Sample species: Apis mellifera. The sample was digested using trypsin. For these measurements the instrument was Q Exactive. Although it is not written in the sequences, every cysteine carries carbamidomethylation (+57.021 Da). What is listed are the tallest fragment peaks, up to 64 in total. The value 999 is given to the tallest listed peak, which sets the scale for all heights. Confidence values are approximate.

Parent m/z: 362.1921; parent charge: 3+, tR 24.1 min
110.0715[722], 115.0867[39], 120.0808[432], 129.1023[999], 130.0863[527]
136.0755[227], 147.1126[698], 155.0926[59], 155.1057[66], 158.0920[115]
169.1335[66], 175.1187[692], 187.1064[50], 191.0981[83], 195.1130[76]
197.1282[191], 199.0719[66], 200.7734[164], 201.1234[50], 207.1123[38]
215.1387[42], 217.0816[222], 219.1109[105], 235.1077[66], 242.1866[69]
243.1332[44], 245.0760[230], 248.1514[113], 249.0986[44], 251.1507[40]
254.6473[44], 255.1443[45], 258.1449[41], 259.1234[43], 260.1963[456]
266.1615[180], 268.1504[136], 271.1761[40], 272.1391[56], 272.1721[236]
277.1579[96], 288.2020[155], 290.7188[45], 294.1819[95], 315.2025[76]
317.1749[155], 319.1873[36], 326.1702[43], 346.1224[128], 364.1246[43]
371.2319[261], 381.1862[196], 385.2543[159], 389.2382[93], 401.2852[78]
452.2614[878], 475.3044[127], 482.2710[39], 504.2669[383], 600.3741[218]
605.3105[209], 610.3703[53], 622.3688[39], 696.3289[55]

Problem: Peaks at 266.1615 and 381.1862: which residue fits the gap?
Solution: A gap of 115.0247 fits aspartate (D), residue mass 115.0269.

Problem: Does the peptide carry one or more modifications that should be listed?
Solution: No, there is none to report.

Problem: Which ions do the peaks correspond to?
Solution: 110.07 = imm. H, 129.10 = y1-H2O, 130.09 = y1-NH3, 147.11 = y1, 191.10 = b3 2+, 242.19 = y2-H2O, 248.15 = b2-H2O, 260.20 = y2, 266.16 = b2, 346.12 = int(TDE), 371.23 = y3-H2O, 381.19 = b3, 389.24 = y3, 504.27 = y4, 605.31 = y5, 696.33 = b6

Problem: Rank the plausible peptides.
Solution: HKDVTDELK
Confidence: 99%
Other possibilities: n/a

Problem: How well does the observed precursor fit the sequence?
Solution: m/z (calc) = 362.1926; error = -1.4 ppm.

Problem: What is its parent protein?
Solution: Spectrin beta chain (LOC411744, A0A7M7GUT9), residues 782 to 790; it is shared, with other genes numbering 1.